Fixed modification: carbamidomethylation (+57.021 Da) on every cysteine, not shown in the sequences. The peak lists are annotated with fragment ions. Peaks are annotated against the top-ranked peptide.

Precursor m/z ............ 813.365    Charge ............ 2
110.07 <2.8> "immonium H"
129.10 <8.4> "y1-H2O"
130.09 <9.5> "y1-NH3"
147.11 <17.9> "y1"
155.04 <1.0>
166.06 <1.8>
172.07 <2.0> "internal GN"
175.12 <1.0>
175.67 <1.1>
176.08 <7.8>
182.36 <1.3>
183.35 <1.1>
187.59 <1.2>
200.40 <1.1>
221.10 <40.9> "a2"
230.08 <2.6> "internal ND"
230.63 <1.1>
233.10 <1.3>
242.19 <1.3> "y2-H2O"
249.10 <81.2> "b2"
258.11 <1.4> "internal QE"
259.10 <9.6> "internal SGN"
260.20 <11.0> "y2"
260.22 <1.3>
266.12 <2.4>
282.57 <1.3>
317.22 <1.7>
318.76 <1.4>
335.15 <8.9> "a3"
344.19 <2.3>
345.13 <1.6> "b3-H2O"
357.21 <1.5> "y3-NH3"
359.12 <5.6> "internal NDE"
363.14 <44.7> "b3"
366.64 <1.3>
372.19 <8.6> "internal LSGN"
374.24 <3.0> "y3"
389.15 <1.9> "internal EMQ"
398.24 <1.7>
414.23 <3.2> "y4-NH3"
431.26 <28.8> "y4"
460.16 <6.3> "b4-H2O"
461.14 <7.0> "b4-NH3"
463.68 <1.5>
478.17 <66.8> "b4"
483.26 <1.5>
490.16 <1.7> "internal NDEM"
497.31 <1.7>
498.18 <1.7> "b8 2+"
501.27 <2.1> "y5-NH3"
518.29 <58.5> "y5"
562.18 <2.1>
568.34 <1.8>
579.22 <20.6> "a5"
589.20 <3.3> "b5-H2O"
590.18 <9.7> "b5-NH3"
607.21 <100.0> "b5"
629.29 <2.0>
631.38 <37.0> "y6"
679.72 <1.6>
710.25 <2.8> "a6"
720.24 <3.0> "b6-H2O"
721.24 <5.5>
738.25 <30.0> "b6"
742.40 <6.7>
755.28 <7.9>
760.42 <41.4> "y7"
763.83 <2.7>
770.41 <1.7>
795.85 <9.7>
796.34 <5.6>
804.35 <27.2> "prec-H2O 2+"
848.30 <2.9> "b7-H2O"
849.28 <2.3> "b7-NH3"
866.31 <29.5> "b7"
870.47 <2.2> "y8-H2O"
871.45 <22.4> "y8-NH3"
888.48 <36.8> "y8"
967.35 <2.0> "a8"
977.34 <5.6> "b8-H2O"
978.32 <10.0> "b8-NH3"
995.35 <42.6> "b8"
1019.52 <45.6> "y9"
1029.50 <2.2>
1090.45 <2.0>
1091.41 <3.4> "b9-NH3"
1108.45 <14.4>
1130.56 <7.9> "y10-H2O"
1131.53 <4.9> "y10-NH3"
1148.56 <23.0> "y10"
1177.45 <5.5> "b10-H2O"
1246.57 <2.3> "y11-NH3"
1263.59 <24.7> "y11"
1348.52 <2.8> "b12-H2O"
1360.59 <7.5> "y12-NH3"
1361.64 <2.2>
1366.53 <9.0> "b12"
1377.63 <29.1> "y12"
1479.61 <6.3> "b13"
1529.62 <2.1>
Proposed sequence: (-17.03)-QHNDEMQELSGNIK, 99%
Elemental formula: C66H104N20O26S
Calculated monoisotopic mass: 1624.7151 Da
Cleavages seen: 12 of 13
Source protein: Coiled-coil domain-containing protein 102B (CCDC102B, Q68D86)
Location: 319-332
Observed mass: 1624.715 Da
Residues whose order the peaks leave open: Q1-H2

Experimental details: Sample: Homo sapiens. Acquired with HCD fragmentation.